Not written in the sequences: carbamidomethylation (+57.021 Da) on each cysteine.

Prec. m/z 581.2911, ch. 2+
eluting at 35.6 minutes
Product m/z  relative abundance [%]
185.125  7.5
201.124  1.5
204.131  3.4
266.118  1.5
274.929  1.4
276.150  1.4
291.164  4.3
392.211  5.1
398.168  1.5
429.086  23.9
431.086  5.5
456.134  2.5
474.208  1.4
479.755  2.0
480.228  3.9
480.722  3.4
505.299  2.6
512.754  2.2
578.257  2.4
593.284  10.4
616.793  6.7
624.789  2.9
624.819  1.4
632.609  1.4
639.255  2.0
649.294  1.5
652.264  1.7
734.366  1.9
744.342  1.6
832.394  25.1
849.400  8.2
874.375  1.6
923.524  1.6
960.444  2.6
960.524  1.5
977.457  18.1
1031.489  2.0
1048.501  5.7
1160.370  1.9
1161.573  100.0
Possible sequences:
#1 LAQDNDLTSGK: 0.99
Calculated mass: 1160.5673 Da | Precursor mass error: +0.3 ppm | Share of listed intensity explained: 60% | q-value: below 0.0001 | Source protein: Transcription initiation factor IIB (tfb, A0A1N5UAZ4) | Position in protein: 246-256 | Residues whose order the peaks leave open: N5-D6, G10-K11
Identified fragments: 204.13 is y2 | 291.16 is y3 | 392.21 is y4 | 505.30 is y5 | 734.37 is y7 | 849.40 is y8 | 977.46 is y9 | 1048.50 is y10 | 185.13 is b2 | 960.44 is y9-NH3 | 480.23 is y9-H2O^2+ | 480.72 is y9-NH3^2+ | 1161.57 is p

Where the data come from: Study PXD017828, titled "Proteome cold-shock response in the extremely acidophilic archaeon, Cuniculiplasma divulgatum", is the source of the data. organism=Cuniculiplasma divulgatum. Cells bead-beaten in ammonium bicarbonate with protease inhibitors; RapiGest denaturation, DTT/iodoacetamide, overnight trypsin digestion; glycophosphorylase B standard spiked; nanoACQUITY UPLC with SYNAPT G2-Si label-free quantification. Conditions of this sample: strain: S5 (JCM 30642T); material: cells; medium: modified DSMZ medium 88. Digestion protease: trypsin.